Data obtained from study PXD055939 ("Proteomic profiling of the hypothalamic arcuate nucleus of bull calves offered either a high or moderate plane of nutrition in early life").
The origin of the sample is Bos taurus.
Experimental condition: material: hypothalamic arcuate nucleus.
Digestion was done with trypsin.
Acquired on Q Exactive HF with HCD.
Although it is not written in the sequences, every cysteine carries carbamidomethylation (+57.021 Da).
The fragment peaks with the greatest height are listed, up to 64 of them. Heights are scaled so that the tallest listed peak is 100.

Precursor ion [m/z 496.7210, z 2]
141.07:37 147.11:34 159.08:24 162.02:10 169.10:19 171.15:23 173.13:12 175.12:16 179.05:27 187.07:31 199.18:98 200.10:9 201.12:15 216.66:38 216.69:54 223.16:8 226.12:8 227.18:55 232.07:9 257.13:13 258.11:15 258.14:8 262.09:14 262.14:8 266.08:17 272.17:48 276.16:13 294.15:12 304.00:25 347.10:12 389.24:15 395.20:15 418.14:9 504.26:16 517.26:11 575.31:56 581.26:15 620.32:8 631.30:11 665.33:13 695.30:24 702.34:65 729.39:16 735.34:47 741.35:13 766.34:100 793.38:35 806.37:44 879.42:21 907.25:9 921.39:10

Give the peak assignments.
m/z 575.31: y5
m/z 735.34: y6
m/z 806.37: y7
m/z 147.11: y1
m/z 187.07: b2
m/z 159.08: a2
m/z 504.26: y4
m/z 389.24: y3
m/z 258.11: b3
m/z 276.16: y2
m/z 347.10: internal DAC
m/z 921.39: y8
m/z 418.14: b4
m/z 258.14: y2-H2O

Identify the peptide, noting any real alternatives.
ADACADLEK (0.99)